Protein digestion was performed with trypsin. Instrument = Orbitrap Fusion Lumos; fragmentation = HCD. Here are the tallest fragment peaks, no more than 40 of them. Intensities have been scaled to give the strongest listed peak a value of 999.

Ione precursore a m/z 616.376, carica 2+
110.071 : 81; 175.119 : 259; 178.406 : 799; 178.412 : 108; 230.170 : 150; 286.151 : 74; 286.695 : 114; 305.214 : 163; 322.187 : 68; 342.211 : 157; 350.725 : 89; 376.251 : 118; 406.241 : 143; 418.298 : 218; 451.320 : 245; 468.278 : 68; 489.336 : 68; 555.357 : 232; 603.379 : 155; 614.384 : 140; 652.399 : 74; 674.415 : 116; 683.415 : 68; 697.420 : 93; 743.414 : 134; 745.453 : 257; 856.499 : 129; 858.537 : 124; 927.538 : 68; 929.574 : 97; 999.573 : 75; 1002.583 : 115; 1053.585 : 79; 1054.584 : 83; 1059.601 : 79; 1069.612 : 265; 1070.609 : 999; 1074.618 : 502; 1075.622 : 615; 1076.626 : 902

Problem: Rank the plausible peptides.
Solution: [TMTpro]-AINAALAQR (0.99)

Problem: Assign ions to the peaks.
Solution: y1 (175.119), b5 (745.453), tag ion (305.214), b3 (603.379), y7 (743.414), y8 (856.499), b6 (858.537), b1 (376.251), b4 (674.415), b7 (929.574), y2-NH3 (286.151), b2 (489.336)

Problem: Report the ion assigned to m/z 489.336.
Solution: It is b2 at m/z 489.336: the first 2 residues (AI), charge 1+.

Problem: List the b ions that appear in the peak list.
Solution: b1, b2, b3, b4, b5, b6 and b7.